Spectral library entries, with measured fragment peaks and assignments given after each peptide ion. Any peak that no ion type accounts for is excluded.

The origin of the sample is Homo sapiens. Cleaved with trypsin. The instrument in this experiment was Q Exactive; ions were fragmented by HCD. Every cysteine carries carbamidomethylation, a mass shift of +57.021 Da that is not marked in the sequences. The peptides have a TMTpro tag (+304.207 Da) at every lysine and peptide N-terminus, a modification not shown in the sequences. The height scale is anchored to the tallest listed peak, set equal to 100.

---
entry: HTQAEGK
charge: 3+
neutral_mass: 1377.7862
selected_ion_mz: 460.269
mz_values: [101.071, 102.055, 110.072, 221.640, 226.164, 230.114, 263.159, 272.163, 305.214, 327.188, 336.193, 371.713, 414.278, 442.274, 451.320, 508.341, 515.325, 525.310, 543.322, 619.377, 637.385, 708.422, 819.453]
intensity_values: [48, 36, 100, 54, 7, 15, 53, 20, 67, 36, 38, 14, 48, 93, 69, 86, 6, 34, 29, 14, 34, 47, 8]
ion: ["Q immonium", "E immonium", "H immonium", "b1^2+", "y1^2+", "int(TQ)", "b2-18^2+", "b2^2+", "whole tag", "b3-18^2+", "b3^2+", "b4^2+", "a1", "b1", "y1", "y2", "a2", "b2-18", "b2", "y3-18", "y3", "y4", "y5-17"]
How sure: 0.99

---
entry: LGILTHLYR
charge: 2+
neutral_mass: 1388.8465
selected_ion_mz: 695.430
mz_values: [110.072, 136.076, 158.092, 175.119, 305.214, 390.303, 418.298, 475.321, 588.405, 802.534, 972.563]
intensity_values: [100, 48, 12, 56, 80, 23, 60, 13, 14, 16, 11]
ion: ["H immonium", "Y immonium", "y1-17", "y1", "whole tag", "a1", "b1", "b2", "b3", "b5", "y8"]
How sure: 0.95

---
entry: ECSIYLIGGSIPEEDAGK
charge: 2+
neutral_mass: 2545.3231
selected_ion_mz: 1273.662
mz_values: [136.076, 227.102, 277.154, 305.214, 343.143, 356.144, 361.154, 406.262, 434.256, 451.319, 471.172, 508.341, 542.207, 566.292, 579.377, 594.286, 653.324, 663.307, 681.318, 694.404, 766.407, 776.392, 794.402, 805.438, 823.446, 929.470, 952.487, 957.465, 1031.530, 1042.554, 1049.541, 1070.549, 1155.637, 1162.625, 1183.633, 1240.653, 1249.659, 1297.677, 1306.677, 1363.700, 1366.694, 1384.708, 1476.786, 1479.778, 1589.867]
intensity_values: [4, 5, 4, 21, 3, 4, 4, 10, 35, 24, 8, 35, 4, 8, 47, 21, 16, 11, 64, 17, 36, 12, 75, 4, 13, 19, 3, 100, 7, 10, 96, 68, 4, 5, 35, 7, 4, 6, 6, 20, 7, 9, 6, 6, 3]
ion: ["Y immonium", "int(PE)", "int(IY)", "whole tag", "int(CSI-18)", "int(PEE)", "int(CSI)", "a1", "b1", "y1", "int(PEED)", "y2", "int(PEEDA)", "a2", "y3", "b2", "a3", "b3-18", "b3", "y4", "a4", "b4-18", "b4", "y5-18", "y5", "a5", "y6", "b5", "y7-18", "a6", "y7", "b6", "a7", "y8", "b7", "b8", "y9", "b9", "y10", "y11", "b10-18", "b10", "y12", "b11-18", "y13"]
How sure: 0.99

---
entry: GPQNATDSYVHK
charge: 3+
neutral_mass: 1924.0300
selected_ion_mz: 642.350
mz_values: [101.071, 110.072, 136.076, 158.093, 186.087, 217.082, 226.118, 237.135, 286.103, 294.693, 304.114, 305.214, 340.162, 344.227, 362.236, 417.245, 451.320, 559.352, 587.346, 588.381, 687.447, 701.390, 772.427, 850.508, 873.476, 937.542, 988.502, 1057.521, 1075.534, 1210.597, 1238.595]
intensity_values: [8, 74, 66, 5, 6, 5, 10, 6, 6, 60, 6, 30, 7, 6, 59, 6, 100, 8, 53, 78, 21, 34, 22, 5, 7, 7, 16, 12, 16, 6, 7]
ion: ["Q immonium", "H immonium", "Y immonium", "int(NA-28)", "int(NA)", "int(TD)", "int(PQ)", "int(VH)", "int(TDS-18)", "y2^2+", "int(TDS)", "whole tag", "int(PQN)", "y3^2+", "b1", "y4-17^2+", "y1", "a3", "b3", "y2", "y3", "b4", "b5", "y4", "b6", "y5", "b7", "b8-18", "b8", "a9", "b9"]
How sure: 0.99